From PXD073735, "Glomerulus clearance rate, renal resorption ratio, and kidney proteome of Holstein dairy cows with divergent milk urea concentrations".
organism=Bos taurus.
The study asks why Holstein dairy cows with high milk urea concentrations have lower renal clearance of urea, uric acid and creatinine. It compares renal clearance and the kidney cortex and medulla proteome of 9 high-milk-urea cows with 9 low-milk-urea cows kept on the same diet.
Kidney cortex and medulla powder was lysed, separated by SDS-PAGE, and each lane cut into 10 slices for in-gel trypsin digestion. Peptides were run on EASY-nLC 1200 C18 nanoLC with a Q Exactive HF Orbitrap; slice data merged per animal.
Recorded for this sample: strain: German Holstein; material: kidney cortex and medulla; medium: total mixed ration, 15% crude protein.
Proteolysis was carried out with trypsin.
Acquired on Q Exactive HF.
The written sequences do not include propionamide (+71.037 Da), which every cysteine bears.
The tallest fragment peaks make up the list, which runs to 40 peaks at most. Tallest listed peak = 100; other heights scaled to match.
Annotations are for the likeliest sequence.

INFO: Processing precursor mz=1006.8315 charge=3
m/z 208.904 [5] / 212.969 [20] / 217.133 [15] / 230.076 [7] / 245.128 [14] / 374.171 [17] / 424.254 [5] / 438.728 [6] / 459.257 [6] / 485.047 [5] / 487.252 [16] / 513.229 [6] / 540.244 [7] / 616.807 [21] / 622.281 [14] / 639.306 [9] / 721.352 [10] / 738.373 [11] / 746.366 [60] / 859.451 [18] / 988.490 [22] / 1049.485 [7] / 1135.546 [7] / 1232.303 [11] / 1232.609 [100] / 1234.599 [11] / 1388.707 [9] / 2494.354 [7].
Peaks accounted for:
746.366: y7+
859.451: y8+
988.490: y9+
1135.546: y10+
1232.609: y11+
616.807: y11++
1388.707: y13+
230.076: b2+
540.244: b5+
639.306: b6+
738.373: b7+
622.281: b6-NH3+
721.352: b7-NH3+
217.133: internal PF-CO
245.128: internal PF
374.171: internal ELM
487.252: internal PFEL
513.229: internal PSEAQ
Ranked matches:
1. DNNPVVVLENELMYGVPFELPSEAQSK (90%)
Modified residues: none | Chemical formula: C134H208N32O45S | Theoretical neutral mass: 3017.4692 Da | Precursor mass error: +1.1 ppm | Bond coverage: 10 of 26 | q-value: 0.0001 | Protein: Pyruvate dehydrogenase E1 component subunit beta, mitochondrial (PDHB, P11966) | Protein positions: 193-219 | Organism: Bos taurus | Observed mass: 3017.473 Da